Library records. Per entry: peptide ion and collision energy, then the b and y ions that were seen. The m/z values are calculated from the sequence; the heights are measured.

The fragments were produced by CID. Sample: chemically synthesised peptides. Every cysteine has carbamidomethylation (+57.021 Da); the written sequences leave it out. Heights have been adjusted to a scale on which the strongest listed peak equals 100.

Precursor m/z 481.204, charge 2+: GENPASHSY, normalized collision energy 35
(182.081, 13) <y(1)>
(187.071, 23) <b(2)>
(247.106, 1) <y(4)(2+)>
(269.113, 2) <y(2)>
(282.624, 10) <y(5)(2+)>
(301.114, 18) <b(3)>
(331.151, 8) <y(6)(2+)>
(388.172, 100) <y(7)(2+)>
(390.667, 32) <b(8)(2+)>
(398.167, 3) <b(4)>
(406.172, 9) <y(3)>
(452.693, 5) <y(8)(2+)>
(469.204, 40) <b(5)>
(493.204, 13) <y(4)>
(556.236, 5) <b(6)>
(564.241, 6) <y(5)>
(661.294, 88) <y(6)>
(693.295, 6) <b(7)>
(775.337, 28) <y(7)>
(780.327, 5) <b(8)>

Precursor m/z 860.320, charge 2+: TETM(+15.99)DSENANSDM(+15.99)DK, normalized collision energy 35
(262.140, 1) <y(2)>
(332.145, 2) <b(3)>
(409.175, 8) <y(3)>
(479.181, 3) <b(4)>
(524.202, 12) <y(4)>
(594.208, 12) <b(5)>
(611.234, 32) <y(5)>
(681.240, 4) <b(6)>
(694.751, 9) <y(12)(2+)>
(725.277, 44) <y(6)>
(745.274, 100) <y(13)(2+)>
(796.314, 29) <y(7)>
(809.796, 2) <y(14)(2+)>
(810.282, 17) <b(7)>
(910.357, 41) <y(8)>
(924.325, 8) <b(8)>
(995.362, 17) <b(9)>
(1039.400, 16) <y(9)>
(1109.405, 14) <b(10)>
(1126.432, 31) <y(10)>
(1196.437, 6) <b(11)>
(1241.459, 28) <y(11)>
(1311.464, 7) <b(12)>
(1388.494, 8) <y(12)>
(1458.500, 2) <b(13)>
(1489.542, 7) <y(13)>
(1573.526, 4) <b(14)>

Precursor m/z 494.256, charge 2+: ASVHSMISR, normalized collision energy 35
(175.119, 3) <y(1)>
(262.151, 6) <y(2)>
(365.687, 100) <y(6)(2+)>
(375.235, 8) <y(3)>
(395.204, 23) <b(4)>
(415.221, 38) <y(7)(2+)>
(458.737, 21) <y(8)(2+)>
(482.236, 8) <b(5)>
(506.276, 19) <y(4)>
(593.308, 87) <y(5)>
(613.276, 3) <b(6)>
(726.360, 5) <b(7)>
(730.366, 42) <y(6)>
(813.392, 3) <b(8)>
(829.435, 4) <y(7)>

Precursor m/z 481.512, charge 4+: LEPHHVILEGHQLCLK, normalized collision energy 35
(243.134, 7) <b(2)>
(421.560, 4) <b(11)(3+)>
(428.229, 2) <y(7)(2+)>
(528.621, 1) <y(13)(3+)>
(555.284, 5) <b(14)(3+)>
(560.972, 100) <y(14)(3+)>
(605.834, 2) <y(10)(2+)>
(723.898, 4) <y(12)(2+)>